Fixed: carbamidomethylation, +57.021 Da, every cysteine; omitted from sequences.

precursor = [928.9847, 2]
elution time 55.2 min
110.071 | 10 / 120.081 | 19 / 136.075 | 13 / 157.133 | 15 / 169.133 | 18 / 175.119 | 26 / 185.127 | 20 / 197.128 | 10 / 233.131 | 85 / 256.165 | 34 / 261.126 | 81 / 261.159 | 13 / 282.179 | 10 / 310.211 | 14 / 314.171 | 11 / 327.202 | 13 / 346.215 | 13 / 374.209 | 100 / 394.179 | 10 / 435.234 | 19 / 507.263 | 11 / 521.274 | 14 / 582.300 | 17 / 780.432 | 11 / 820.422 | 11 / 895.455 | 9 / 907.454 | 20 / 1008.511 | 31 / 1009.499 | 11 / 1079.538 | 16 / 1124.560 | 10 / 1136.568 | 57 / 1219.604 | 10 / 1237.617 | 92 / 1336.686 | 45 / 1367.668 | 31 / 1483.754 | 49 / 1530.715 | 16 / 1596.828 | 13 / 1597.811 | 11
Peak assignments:
y1 +R 175.119
y8 820.422
y9 +S 907.454
y10 +T 1008.511
y11 +A 1079.538
y12 +G 1136.568
y13 +T 1237.617
y14 +V 1336.686
y15 +F 1483.754
y16 +I 1596.828
b2 +M[Oxidation]I 261.126
b3 +I 374.209
b4 +F 521.274
y13-H2O 1219.604
b2-CH4SO 197.128
b3-CH4SO 310.211
a2 233.131
a3 346.215
int. AI-CO 157.133
int. AI 185.127
int. AIA 256.165
int. IF 261.159
int. EAI 314.171
imm(F) 120.081
Candidates, best first:
* M[Oxidation]IIFVTGATSGFGEAIAR (confidence 0.99)
Modifications: oxidation on M1; Chemical formula: C83H133N21O25S; Calculated monoisotopic mass: 1855.9502 Da; Cleavages seen: 10 of 17; Neutral mass: 1855.955 Da

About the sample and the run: The protein sample was treated with trypsin for digestion. Which instrument and fragmentation? Q Exactive and HCD.